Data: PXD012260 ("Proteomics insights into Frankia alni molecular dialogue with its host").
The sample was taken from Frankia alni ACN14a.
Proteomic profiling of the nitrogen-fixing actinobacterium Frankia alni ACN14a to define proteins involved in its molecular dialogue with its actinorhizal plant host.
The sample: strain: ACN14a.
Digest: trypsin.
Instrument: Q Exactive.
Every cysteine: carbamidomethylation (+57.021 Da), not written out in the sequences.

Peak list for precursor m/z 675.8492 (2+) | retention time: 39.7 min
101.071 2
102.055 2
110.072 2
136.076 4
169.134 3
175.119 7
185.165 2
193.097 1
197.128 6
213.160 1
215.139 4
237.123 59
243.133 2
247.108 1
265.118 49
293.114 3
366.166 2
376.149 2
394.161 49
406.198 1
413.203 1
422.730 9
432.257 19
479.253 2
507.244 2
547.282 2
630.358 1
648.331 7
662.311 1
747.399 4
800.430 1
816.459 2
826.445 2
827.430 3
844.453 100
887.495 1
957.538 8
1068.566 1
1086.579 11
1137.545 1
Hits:
1. TYEIPVTDGTVR, probability 99%
Mods: none | Formula: C59H95N15O21 | Mass error: +0.9 ppm | Cleavages seen: 8 of 11 | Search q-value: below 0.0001 | Taxon: Frankia alni | Neutral mass: 1349.684 Da
Assigned peaks: [(175.119, "y1"), (432.257, "y4"), (547.282, "y5"), (648.331, "y6"), (747.399, "y7"), (844.453, "y8"), (422.730, "y8++"), (957.538, "y9"), (1086.579, "y10"), (265.118, "b2"), (394.161, "b3"), (507.244, "b4"), (826.445, "y8-H2O"), (827.430, "y8-NH3"), (1068.566, "y10-H2O"), (247.108, "b2-H2O"), (376.149, "b3-H2O"), (237.123, "a2"), (366.166, "a3"), (479.253, "a4"), (169.134, "int PV-CO"), (197.128, "int PV"), (215.139, "int EI-CO"), (243.133, "int EI"), (293.114, "int YE"), (406.198, "int YEI"), (413.203, "int PVTD"), (102.055, "imm(E)"), (136.076, "imm(Y)")]